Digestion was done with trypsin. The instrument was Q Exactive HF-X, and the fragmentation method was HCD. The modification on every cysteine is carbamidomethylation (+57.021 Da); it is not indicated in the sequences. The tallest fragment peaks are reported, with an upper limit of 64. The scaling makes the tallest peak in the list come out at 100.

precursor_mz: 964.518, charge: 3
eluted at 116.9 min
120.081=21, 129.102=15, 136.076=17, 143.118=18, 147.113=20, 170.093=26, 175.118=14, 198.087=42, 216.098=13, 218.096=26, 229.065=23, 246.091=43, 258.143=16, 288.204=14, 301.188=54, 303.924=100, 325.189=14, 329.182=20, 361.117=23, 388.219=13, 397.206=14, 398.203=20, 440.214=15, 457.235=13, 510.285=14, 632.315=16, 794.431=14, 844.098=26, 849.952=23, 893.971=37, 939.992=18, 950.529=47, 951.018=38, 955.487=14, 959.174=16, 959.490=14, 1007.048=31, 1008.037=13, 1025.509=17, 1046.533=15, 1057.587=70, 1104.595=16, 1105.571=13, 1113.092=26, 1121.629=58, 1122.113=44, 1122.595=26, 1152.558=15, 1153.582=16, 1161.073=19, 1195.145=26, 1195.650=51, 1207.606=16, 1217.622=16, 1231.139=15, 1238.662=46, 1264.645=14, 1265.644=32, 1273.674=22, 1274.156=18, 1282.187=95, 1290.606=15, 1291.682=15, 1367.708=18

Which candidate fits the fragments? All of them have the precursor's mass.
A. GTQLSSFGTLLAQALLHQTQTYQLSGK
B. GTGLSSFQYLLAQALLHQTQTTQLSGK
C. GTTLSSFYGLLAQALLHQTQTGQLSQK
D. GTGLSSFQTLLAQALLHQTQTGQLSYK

The answer is D.

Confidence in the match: 0.99
Fragment ions: 147.113 is y1 +K; 397.206 is y3 +SY; 510.285 is y4 +L; 1025.509 is y9; 1153.582 is y10 +Q; 794.431 is y14^2; 893.971 is y16^2 +AQ; 950.529 is y17^2 +L; 1007.048 is y18^2 +L; 1057.587 is y19^2 +T; 1121.629 is y20^2 +Q; 1195.145 is y21^2 +F; 1238.662 is y22^2 +S; 1282.187 is y23^2 +S; 216.098 is b3 +GTG; 329.182 is b4 +L; 1105.571 is b11; 1291.682 is b25^2; 129.102 is y1-H2O; 849.952 is y15-NH3^2; 1113.092 is y20-NH3^2; 1273.674 is y23-NH3^2; 198.087 is b3-H2O; 398.203 is b5-H2O; 632.315 is b7-H2O; 301.188 is a4; 258.143 is internal GLS; 120.081 is Imm-F; 136.076 is Imm-Y; 1195.650 is y21^2 iso1